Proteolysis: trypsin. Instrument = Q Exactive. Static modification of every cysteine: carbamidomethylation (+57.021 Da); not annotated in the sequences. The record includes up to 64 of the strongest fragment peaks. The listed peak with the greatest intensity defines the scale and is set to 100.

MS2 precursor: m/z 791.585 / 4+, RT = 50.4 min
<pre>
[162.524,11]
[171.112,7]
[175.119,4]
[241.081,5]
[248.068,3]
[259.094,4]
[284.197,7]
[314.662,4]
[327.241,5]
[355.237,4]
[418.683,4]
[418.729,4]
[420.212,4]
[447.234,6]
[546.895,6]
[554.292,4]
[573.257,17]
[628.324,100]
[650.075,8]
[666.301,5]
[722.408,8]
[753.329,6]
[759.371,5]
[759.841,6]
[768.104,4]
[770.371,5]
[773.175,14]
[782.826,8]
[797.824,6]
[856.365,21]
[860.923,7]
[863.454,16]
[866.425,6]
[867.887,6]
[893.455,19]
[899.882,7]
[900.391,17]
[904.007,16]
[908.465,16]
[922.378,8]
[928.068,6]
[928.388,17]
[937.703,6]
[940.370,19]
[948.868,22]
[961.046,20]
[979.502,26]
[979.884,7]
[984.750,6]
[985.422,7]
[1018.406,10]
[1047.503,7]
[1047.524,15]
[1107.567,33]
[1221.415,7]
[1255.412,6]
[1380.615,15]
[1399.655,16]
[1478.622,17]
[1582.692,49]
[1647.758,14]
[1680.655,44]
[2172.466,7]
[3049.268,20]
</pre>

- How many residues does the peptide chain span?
  The peptide has 28 residues.

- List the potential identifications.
  1) LGLAVMHGEAQCSESDM[+15.9949]ADGRHS[+79.9663]PPCVR, probability 0.99

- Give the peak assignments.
  171.112 b2, 175.119 y1, 248.068 internal-CS, 284.197 b3, 314.662 y5++, 327.241 a4, 355.237 b4, 554.292 b11++, 573.257 y9++, 628.324 y5, 722.408 b7, 856.365 y15-H3PO4++, 899.882 y16-H3PO4++, 904.007 y23+++, 908.465 b9, 940.370 y16-NH3++, 948.868 y16++, 979.502 b10, 979.884 y17-H3PO4++, 1047.524 y9-H3PO4, 1107.567 b11, 1380.615 y12-H3PO4, 1478.622 y12, 1582.692 y14-H3PO4, 1680.655 y14

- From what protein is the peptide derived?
  Phosphoribosyl pyrophosphate synthase-associated protein 1 isoform X1 (LOC113053107, A0A6P6KMU0, Carassius auratus), residues 193 to 220; the same sequence is also encoded elsewhere (other genes: 1).

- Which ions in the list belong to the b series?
  b2, b3, b4, b7, b9, b10 and b11.